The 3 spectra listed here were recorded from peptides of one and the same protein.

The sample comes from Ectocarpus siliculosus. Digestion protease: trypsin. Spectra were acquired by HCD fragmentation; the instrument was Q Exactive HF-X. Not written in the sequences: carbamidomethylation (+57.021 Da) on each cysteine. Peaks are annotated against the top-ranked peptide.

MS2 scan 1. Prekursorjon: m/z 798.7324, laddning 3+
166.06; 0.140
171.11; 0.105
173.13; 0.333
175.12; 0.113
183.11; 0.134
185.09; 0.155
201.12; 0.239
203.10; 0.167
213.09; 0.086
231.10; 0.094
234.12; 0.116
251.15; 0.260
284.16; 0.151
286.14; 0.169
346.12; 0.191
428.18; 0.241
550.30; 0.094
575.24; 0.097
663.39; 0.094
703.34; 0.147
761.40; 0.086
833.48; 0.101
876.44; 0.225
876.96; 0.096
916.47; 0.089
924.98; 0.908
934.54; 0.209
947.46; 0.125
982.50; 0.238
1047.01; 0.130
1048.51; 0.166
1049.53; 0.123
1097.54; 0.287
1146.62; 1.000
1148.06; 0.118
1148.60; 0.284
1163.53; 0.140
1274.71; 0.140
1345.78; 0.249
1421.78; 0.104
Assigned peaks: 171.11 is internal-GL, 173.13 is a2, 175.12 is y1, 183.11 is b2-18, 185.09 is internal-PS, 201.12 is b2, 203.10 is internal-TT, 213.09 is internal-DP, 231.10 is internal-TE, 284.16 is b3-18, 346.12 is internal-TED, 428.18 is internal-DPSQ, 550.30 is y4, 575.24 is internal-PSQDF, 663.39 is y5, 703.34 is internal-PSQDFK, 833.48 is y7, 916.47 is y16-17^2, 924.98 is y16^2, 934.54 is y8, 982.50 is y17^2, 1047.01 is y18^2, 1097.54 is y19^2, 1146.62 is y10, 1148.06 is y20^2, 1274.71 is y11, 1421.78 is y12
Plausible peptides:
1. VTTEDPSQDFKPDTGLIEVFR: 0.99

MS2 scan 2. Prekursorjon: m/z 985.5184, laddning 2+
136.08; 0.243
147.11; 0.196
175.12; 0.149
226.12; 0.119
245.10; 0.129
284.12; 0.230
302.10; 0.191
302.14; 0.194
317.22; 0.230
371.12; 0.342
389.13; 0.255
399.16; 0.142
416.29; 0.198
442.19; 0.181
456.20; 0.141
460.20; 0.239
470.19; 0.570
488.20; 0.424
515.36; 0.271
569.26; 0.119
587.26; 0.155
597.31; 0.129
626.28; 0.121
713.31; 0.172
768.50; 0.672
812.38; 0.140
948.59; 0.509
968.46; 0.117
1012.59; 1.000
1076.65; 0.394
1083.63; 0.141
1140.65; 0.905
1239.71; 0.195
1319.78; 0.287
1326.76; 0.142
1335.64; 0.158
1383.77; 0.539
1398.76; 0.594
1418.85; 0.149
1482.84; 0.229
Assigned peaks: 147.11 is y1, 226.12 is internal-GAP, 245.10 is internal-PM[Oxidation], 284.12 is internal-DSV-18, 302.10 is b3, 302.14 is internal-DSV, 317.22 is y3, 371.12 is b4-18, 389.13 is b4, 416.29 is y4, 460.20 is a5, 470.19 is b5-18, 488.20 is b5, 515.36 is y5, 569.26 is b6-18, 587.26 is b6, 626.28 is b7-18, 713.31 is b8-18, 768.50 is y8, 812.38 is b9-18, 948.59 is y10-64, 1012.59 is y10, 1076.65 is y12-64, 1083.63 is y11, 1140.65 is y12, 1239.71 is y13, 1383.77 is y15, 1482.84 is y16
Plausible peptides:
1. ADDSVVGSVGAPM[Oxidation]PGVVVGIK: 0.99

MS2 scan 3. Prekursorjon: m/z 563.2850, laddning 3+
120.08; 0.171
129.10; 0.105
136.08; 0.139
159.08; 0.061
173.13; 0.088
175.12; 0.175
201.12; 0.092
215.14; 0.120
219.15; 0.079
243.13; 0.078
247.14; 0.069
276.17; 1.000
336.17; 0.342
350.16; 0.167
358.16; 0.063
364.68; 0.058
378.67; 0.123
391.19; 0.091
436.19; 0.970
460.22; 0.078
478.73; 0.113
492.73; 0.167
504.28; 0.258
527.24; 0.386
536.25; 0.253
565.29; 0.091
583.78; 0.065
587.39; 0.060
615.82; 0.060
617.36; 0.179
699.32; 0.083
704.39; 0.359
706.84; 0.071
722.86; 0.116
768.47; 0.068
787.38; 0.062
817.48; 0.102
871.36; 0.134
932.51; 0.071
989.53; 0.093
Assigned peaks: 120.08 is F immonium, 173.13 is internal-LS-28, 175.12 is y1, 201.12 is internal-LS, 276.17 is y2, 350.16 is b5^2, 378.67 is b6^2, 391.19 is y3, 436.19 is b7^2, 492.73 is b8^2, 504.28 is y4, 527.24 is b9-18^2, 536.25 is b9^2, 583.78 is b10-18^2, 617.36 is y5, 699.32 is b5, 704.39 is y6, 706.84 is b12^2, 817.48 is y7, 871.36 is b7, 932.51 is y8, 989.53 is y9
Plausible peptides:
1. FREEHGDLSILDTR: 0.99

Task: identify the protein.
Pyruvate carboxylase (PYC, D8LCR8).

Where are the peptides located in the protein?
VTTEDPSQDFKPDTGLIEVFR (399-419), FREEHGDLSILDTR (996-1009), ADDSVVGSVGAPMPGVVVGIK (1077-1097).

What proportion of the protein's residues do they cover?
5% of the protein: 56 of 1152 residues.